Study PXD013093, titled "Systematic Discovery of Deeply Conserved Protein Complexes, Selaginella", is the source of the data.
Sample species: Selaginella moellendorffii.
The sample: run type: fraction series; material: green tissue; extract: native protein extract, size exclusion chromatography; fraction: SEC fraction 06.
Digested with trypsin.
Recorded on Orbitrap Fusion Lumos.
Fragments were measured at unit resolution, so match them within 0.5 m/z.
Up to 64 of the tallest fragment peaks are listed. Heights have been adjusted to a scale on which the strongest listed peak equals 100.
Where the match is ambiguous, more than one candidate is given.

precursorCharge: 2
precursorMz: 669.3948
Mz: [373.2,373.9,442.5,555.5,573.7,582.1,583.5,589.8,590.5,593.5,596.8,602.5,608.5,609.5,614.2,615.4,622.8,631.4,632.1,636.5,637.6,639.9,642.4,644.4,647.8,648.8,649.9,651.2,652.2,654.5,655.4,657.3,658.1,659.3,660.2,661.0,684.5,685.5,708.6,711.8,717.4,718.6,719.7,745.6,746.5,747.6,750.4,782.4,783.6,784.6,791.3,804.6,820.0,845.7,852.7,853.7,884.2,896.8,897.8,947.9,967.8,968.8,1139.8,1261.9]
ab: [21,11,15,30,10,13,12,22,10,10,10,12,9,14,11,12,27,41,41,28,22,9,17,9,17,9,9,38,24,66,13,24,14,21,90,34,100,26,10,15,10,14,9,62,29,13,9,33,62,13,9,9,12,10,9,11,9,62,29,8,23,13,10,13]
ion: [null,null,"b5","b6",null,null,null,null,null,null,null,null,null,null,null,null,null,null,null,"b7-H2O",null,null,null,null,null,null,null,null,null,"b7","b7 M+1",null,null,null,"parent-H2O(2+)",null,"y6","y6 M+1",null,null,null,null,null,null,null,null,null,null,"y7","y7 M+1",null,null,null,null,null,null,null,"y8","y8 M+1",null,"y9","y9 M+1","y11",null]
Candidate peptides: {"VVATAIVPDSIPR": "90%"}
Modifications: none; Monoisotopic mass: 1336.7715 Da; Precursor mass error: +2.7 ppm; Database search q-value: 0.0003; Order not shown by the fragments: A3-T4, P8-R13